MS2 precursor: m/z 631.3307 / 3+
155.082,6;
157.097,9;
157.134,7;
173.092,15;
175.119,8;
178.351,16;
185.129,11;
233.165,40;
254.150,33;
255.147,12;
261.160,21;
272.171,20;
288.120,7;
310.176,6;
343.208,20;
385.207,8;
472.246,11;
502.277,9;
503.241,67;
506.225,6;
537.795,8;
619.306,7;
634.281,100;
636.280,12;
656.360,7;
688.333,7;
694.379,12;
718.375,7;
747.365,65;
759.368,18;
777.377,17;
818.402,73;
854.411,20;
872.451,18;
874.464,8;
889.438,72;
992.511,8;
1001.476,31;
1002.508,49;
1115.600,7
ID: ATVFATDAILAALMC[Carbamidomethyl]APR
How sure: 99%
Not ruled out: nothing close
Molecular formula: C83H138N22O24S2
Calculated monoisotopic mass: 1890.9696 Da
Error: +0.4 ppm
Cleavages seen: 10 of 17
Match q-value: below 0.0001
Assignments: 155.082 (b2-H2O); 157.134 (AI-CO internal); 173.092 (b2); 175.119 (y1); 185.129 (AI internal); 254.150 (b3-H2O); 255.147 (y2-NH3); 272.171 (y2); 288.120 (ATD internal); 343.208 (y3); 503.241 (y4); 634.281 (y5); 688.333 (b7-H2O); 747.365 (y6); 759.368 (b8-H2O); 777.377 (b8); 818.402 (y7); 872.451 (b9-H2O); 889.438 (y8); 1115.600 (y10)

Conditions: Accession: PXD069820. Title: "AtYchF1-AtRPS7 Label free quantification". The sample comes from Arabidopsis thaliana. Conditions of this sample: material: whole seedlings; time: 11 days old. enzyme=trypsin. Tandem mass spectra were obtained on Orbitrap Fusion Lumos by means of HCD fragmentation.